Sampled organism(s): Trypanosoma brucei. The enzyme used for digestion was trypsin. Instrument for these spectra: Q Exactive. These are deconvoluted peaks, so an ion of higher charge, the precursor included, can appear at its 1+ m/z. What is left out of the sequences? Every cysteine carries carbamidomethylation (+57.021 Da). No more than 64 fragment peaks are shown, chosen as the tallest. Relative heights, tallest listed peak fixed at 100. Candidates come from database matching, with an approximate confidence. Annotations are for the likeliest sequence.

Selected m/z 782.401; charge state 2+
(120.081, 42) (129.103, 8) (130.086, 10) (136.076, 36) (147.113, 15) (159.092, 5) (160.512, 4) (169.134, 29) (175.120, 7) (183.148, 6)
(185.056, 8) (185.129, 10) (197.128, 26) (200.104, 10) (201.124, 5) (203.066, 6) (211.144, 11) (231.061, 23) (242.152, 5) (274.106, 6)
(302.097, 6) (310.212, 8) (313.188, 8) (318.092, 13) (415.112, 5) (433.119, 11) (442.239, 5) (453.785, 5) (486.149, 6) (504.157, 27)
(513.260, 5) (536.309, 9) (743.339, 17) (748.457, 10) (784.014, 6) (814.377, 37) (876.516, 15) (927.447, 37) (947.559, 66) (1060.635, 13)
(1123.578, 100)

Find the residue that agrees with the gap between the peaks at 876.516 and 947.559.
The residue matching the gap of 71.043 is alanine (A), residue mass 71.037.

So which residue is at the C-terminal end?
K, lysine.

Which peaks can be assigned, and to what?
147.113: y1, 536.309: y4, 748.457: y6, 876.516: y7, 947.559: y8, 1060.635: y9, 231.061: b2, 318.092: b3, 433.119: b4, 504.157: b5, 129.103: y1-H2O, 130.086: y1-NH3, 415.112: b4-H2O, 486.149: b5-H2O, 203.066: a2, 313.188: int LAQ, 120.081: F immonium

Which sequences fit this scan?
DDSDALAQLVEFIK
P(correct): 0.99
Also possible: none

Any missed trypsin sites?
None.